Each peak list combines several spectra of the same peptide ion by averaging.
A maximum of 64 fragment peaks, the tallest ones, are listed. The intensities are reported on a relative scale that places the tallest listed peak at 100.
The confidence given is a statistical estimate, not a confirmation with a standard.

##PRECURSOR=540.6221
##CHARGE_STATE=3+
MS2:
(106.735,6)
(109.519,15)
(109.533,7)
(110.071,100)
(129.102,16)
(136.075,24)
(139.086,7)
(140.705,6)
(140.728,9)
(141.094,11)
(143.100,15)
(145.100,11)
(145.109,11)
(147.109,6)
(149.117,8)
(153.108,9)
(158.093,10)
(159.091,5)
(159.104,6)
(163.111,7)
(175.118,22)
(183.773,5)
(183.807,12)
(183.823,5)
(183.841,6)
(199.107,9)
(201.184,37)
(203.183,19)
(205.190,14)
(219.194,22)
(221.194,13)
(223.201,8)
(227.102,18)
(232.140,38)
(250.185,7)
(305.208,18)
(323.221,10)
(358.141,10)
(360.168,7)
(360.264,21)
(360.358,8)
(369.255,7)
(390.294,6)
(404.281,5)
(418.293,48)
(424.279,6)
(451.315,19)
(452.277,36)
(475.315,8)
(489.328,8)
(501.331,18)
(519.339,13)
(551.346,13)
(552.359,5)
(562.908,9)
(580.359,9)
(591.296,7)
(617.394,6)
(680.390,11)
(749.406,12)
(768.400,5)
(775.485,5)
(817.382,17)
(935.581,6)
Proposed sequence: (itraq8)-LTHFPEMLDGR 99%
PTMs: an iTRAQ 8-plex tag on the N-terminus
Theoretical neutral mass: 1618.8444 Da
Matched intensity: 35%
Backbone bonds with an ion: 6 of 10
Order taken from the database: H3-F4, P5-E6, M7-D9
Labelled peaks:
110.07: imm. H
158.09: y1-NH3
175.12: y1
232.14: y2
305.21: intact tag
358.14: internal PEM
390.29: a1
418.29: b1
501.33: b2-H2O
519.34: b2
591.30: y5
817.38: y7

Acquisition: Species of origin: Arabidopsis thaliana. For these spectra the fragmentation method was HCD.